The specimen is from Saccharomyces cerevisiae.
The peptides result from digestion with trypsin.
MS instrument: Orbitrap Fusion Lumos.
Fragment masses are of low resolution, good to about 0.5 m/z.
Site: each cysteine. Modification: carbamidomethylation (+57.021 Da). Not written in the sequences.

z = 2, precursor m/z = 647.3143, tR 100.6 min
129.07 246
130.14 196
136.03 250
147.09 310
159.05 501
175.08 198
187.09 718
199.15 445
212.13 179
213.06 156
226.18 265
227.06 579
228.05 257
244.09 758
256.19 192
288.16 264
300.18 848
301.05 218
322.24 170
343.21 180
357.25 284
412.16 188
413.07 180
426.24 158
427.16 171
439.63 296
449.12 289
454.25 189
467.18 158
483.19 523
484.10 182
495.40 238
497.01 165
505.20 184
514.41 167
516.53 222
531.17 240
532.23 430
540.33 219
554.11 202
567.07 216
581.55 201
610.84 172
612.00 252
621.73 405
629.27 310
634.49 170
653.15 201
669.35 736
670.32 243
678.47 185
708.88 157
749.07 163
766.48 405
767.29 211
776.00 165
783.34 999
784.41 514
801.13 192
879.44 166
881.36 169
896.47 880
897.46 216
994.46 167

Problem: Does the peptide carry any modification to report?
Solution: Yes; phosphorylation on S9.

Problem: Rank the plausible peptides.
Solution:
#1 DAIINGEGS[Phospho]LPK [0.99]

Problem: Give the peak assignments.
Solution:
129.07 → y1-H2O
147.09 → y1
159.05 → a2
187.09 → b2
226.18 → y2-H2O
244.09 → y2
300.18 → b3
357.25 → y3
426.24 → y4-H3PO4
669.35 → y7-H3PO4
670.32 → y7-H3PO4 M+1
767.29 → y7
783.34 → y8-H3PO4
784.41 → y8-H3PO4 M+1
881.36 → y8
896.47 → y9-H3PO4
897.46 → y9-H3PO4 M+1
994.46 → y9

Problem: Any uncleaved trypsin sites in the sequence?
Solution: There are none.